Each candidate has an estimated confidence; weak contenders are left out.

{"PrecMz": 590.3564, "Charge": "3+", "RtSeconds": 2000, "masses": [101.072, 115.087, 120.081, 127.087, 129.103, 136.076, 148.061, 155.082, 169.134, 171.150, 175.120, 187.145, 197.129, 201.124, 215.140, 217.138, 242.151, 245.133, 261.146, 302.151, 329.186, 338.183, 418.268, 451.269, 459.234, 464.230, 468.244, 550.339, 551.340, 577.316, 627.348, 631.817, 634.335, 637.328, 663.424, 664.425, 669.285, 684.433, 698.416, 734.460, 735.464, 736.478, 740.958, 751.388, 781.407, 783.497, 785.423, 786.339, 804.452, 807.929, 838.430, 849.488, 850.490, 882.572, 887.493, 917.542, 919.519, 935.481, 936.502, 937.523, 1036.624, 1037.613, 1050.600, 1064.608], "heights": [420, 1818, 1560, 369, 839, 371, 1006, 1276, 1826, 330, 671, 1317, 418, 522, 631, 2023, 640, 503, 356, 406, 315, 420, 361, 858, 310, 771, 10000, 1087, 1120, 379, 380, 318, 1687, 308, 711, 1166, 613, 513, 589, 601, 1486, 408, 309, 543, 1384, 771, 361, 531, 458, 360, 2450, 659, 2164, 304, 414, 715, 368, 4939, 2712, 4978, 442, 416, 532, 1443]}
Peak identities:
ion	m/z
y1 +E	148.061
y2 +L	261.146
y8	887.493
b2 +TI	215.140
b6	684.433
b7 +V	783.497
b8 +V	882.572
b13++	698.416
b2-H2O	197.129
a2	187.145
Putative IDs:
1. TIVKIEVVDGKVNILE: 0.90
Modifications: none; Formula: C80H141N19O25; Intensity explained: 9%; Protein: Hypoxanthine/guanine phosphoribosyltransferase (hpt, Q6M0X3); Protein positions: 170-185; Protein's organism: Methanococcus maripaludis; Order taken from the database: T1-I2, V3-E6, D9-N13
Another precursor seems to contribute: GALSDALVLYR, 2+, precursor 589.34. Ions: y1 175.120, b3 242.151, b4 329.186, y2 338.183, y3 451.269, y4 550.339, y5 663.424, y6 734.460, y7 849.488

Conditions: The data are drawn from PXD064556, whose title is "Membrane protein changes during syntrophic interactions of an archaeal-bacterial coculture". Species in the dataset: Nitratidesulfovibrio vulgaris str. Hildenborough and Methanococcus maripaludis S2. Sample conditions: material: whole cells; medium: CCMA medium, anaerobic, 37 °C; time: stationary phase. Digest: trypsin. Fragment spectra were generated by HCD and measured on Orbitrap Exploris 480.